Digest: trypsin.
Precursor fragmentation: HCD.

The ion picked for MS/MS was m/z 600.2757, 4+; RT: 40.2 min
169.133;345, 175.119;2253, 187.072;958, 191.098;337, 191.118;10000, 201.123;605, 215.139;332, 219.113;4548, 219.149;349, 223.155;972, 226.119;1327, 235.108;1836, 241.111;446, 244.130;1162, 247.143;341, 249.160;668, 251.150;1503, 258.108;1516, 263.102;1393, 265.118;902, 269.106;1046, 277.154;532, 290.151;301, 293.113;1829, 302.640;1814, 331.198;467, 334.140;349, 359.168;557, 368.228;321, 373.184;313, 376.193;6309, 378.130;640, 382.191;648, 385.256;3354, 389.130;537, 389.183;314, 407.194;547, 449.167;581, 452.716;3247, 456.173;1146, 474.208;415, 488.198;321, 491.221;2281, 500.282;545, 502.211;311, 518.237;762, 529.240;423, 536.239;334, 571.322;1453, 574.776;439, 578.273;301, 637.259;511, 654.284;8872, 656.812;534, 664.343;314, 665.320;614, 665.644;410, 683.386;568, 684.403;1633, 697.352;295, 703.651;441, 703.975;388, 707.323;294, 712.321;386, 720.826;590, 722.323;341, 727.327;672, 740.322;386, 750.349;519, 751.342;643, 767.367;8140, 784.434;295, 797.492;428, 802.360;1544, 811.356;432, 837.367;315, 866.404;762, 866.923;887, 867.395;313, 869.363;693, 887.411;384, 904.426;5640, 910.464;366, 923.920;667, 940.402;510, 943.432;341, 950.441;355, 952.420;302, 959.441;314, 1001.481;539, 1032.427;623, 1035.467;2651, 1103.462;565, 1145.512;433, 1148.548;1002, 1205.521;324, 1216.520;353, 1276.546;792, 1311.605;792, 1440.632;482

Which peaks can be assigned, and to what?
191.118: a2; 654.284: y5; 767.367: y6; 376.193: y3; 904.426: y7; 219.113: b2; 452.716: y7^2; 1035.467: y8; 491.221: y4; 175.119: y1; 235.108: internal DF-28; 293.113: internal YE; 802.360: y12^2; 258.108: internal AAD; 263.102: internal DF; 244.130: internal DK; 456.173: internal YEY; 269.106: internal MH; 1148.548: y9; 187.072: internal AD; 265.118: internal YE-28; 1311.605: y10; 866.404: y13^2; 518.237: y8^2; 727.327: y17^3; 249.160: internal YL-28; 923.920: y14^2; 382.191: internal LMH; 378.130: internal DFD; 665.320: y15^3; 720.826: y11^2; 449.167: internal ADFD; 1103.462: b18-18^2; 359.168: y3-17; 407.194: internal DKY; 277.154: internal YL; 750.349: y6-17; 637.259: y5-17; 940.402: b8-18; 1440.632: y11; 241.111: internal MH-28; 703.651: y16^3; 574.776: y9^2; 529.240: internal HLYD; 703.975: b17^3; 712.321: y11-17^2; 887.411: y7-17; 334.140: internal ADF; 389.183: b7-18^2; 290.151: b3

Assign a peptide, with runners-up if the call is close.
FAADFDKYEYLMHLYDSNR
Assignment confidence: near certain
Looks chimeric with: LHAFTLTGC(cam)LLADPIR, 3+, precursor 600.00. Ions: 251.150: b2; 385.256: y3; 500.282: y4; 571.322: y5; 683.386: b6; 684.403: y6; 784.434: b7; 797.492: y7; 1001.481: b9